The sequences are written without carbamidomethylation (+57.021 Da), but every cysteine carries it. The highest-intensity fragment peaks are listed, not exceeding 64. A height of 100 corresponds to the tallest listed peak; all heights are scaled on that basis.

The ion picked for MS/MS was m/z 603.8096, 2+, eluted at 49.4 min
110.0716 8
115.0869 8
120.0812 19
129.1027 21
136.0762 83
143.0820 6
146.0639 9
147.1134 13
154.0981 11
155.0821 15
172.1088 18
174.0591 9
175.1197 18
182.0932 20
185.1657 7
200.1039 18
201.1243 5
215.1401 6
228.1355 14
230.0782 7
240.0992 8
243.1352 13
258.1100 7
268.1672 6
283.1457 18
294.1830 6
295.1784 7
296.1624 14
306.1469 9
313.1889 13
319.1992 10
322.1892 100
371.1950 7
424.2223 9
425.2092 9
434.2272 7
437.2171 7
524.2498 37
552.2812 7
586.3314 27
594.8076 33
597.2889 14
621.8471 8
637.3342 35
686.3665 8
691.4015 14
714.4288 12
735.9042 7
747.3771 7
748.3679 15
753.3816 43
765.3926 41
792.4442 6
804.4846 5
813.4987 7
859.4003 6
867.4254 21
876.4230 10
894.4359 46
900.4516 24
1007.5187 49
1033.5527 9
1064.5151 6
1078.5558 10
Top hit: QALEQISDFR, probability 99%
Mods: none
Chemical formula: C52H83N15O18
Calculated monoisotopic mass: 1205.6041 Da
Bonds covered: 9 of 9
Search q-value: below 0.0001
Source protein: Glutamate receptor (GRID2, A0A6J2DJ09)
Location: 914-923
Measured neutral mass: 1205.605 Da
Stretches of unproven order: none
Annotated peaks: immonium F at 120.0812, a2 at 172.1088, y1 at 175.1197, b2-H2O at 182.0932, b2 at 200.1039, int. IS at 201.1243, int. LE-CO at 215.1401, int. EQ-H2O at 240.0992, int. LE at 243.1352, int. EQ at 258.1100, b3-H2O at 295.1784, b3-NH3 at 296.1624, b3 at 313.1889, y2 at 322.1892, int. LEQ at 371.1950, b4-H2O at 424.2223, b4-NH3 at 425.2092, y3 at 437.2171, y4 at 524.2498, b5-H2O at 552.2812, parent-H2O++ at 594.8076, y5 at 637.3342, y6-H2O at 747.3771, y6-NH3 at 748.3679, b7-NH3 at 753.3816, y6 at 765.3926, b8-H2O at 867.4254, y7-H2O at 876.4230, y7 at 894.4359, y8 at 1007.5187, y9 at 1078.5558
Probable co-eluting peptide: AAYFGVYDTAK, 2+, precursor 603.30. Ions: b2 at 143.0820, y1 at 147.1134, b3 at 306.1469, y3 at 319.1992, y4 at 434.2272, y5 at 597.2889, y8 at 900.4516

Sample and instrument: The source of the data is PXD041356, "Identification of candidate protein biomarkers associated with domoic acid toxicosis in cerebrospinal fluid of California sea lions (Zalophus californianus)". The biological source of the sample is Zalophus californianus. Recorded for this sample: material: cerebrospinal fluid; setting: stranded animals in rehabilitation, collected post-mortem. Proteolysis: trypsin. The peptides were measured on Orbitrap Fusion Lumos.